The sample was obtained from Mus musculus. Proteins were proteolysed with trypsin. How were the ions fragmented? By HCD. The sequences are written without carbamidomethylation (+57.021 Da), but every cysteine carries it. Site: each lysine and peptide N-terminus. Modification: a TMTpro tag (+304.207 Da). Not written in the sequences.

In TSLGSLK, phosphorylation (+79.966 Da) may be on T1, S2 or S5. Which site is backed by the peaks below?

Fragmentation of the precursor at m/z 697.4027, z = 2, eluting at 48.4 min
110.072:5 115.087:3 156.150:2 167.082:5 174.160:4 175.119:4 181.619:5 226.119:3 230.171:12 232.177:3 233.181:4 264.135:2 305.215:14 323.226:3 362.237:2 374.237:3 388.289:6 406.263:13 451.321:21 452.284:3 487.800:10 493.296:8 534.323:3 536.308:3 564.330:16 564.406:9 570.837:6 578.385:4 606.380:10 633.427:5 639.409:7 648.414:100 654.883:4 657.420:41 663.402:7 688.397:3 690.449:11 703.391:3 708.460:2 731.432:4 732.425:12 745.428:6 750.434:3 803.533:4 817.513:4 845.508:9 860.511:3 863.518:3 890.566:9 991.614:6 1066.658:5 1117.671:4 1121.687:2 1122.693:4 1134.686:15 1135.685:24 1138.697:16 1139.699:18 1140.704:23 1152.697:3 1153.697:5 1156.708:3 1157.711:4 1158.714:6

It is on S5, making the peptide TSLGS[Phospho]LK. Take b2 at 493.296, b3 at 606.380 and b4 at 663.402: this evidence fits S5 and not S2. The site that agrees with b1 at 406.263, b2 at 493.296 and b3 at 606.380 is S5 and not T1.

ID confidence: 99%
Assignments: p-H3PO4²⁺ = 648.414, y1 = 451.321, cleaved tag = 305.215, b1 = 406.263, b5-H3PO4 = 732.425, y4-H3PO4 = 690.449, b3 = 606.380, b6-H3PO4 = 845.508, y6-H3PO4 = 890.566, y2 = 564.406, b2 = 493.296, b4 = 663.402, y3-H3PO4 = 633.427, y5-H3PO4 = 803.533, a3 = 578.385, p-H2O²⁺ = 688.397